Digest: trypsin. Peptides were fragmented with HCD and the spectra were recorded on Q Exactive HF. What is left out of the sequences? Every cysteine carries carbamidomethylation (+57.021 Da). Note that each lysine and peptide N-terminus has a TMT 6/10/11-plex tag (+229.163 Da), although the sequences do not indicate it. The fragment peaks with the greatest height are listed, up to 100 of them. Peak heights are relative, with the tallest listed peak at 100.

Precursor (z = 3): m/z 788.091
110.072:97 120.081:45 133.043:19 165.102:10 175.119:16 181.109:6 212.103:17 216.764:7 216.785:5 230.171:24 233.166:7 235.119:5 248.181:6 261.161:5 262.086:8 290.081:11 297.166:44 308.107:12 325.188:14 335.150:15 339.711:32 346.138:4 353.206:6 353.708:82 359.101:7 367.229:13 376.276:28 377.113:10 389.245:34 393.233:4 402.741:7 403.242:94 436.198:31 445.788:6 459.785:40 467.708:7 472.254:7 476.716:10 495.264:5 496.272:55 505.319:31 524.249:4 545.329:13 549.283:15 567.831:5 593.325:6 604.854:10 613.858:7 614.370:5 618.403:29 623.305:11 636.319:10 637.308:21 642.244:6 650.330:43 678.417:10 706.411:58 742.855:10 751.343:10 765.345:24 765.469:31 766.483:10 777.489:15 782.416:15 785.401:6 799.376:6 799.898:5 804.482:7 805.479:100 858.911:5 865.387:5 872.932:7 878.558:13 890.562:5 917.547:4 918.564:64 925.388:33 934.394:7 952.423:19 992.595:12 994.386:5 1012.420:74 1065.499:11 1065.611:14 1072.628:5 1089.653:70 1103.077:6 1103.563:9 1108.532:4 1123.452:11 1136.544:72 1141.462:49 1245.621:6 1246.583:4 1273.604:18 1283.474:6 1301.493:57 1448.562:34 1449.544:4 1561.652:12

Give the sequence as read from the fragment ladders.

Taking the precursor at m/z 788.091 with its charge of 3+, we get a neutral mass of 2361.251 Da.

y series | from C-terminus | start H2O + H+ (19.018):
y1 376.276: +357.258 = K(+229.16)
y2 505.319: +129.043 = E
y3 618.403: +113.084 = L/I
y4 765.469: +147.066 = F
y5 878.558: +113.089 = L/I
y6 992.595: +114.037 = N
y7 1089.653: +97.058 = P
Subtract the last y ion from the whole peptide (MH+): 1272.61 = a gap (residues unknown)

b series (read from the N-terminus; start 1.007, a proton):
b1 393.233: +392.226 = Y with the terminal +229.16
b3 636.319: +243.086 = a gap, perhaps D + Q, or E + N, or G + W
b4 751.343: +115.024 = D
b5 865.387: +114.044 = N
b6 952.423: +87.036 = S
b7 1065.499: +113.076 = L/I
b8 1136.544: +71.045 = A
b9 1273.604: +137.060 = H

Together the steps give Y(243.086 Da)DNSLAHPNLFLEK, with each open stretch written as its mass. Leu and Ile weigh the same, so both are written L.

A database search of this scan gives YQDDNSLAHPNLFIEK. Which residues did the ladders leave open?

243.086: QD, 243.086 by calculation
The whole peptide comes to 2361.237 Da, against 2361.251 measured.

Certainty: 99%
Peak labels: y1 376.276 | y2 505.319 | y3 618.403 | y4 765.469 | y5 878.558 | y6 992.595 | y7 1089.653 | y7++ 545.329 | y8++ 613.858 | b1 393.233 | b3 636.319 | b4 751.343 | b5 865.387 | b6 952.423 | b7 1065.499 | b8 1136.544 | b9 1273.604 | b9++ 637.308 | b11++ 742.855 | b13++ 872.932 | y7-NH3 1072.628 | y8-H2O++ 604.854 | prec-NH3+++ 782.416 | PNL internal 325.188 | PNLF internal 472.254 | imm H 110.072 | imm F 120.081 | tag ion 230.171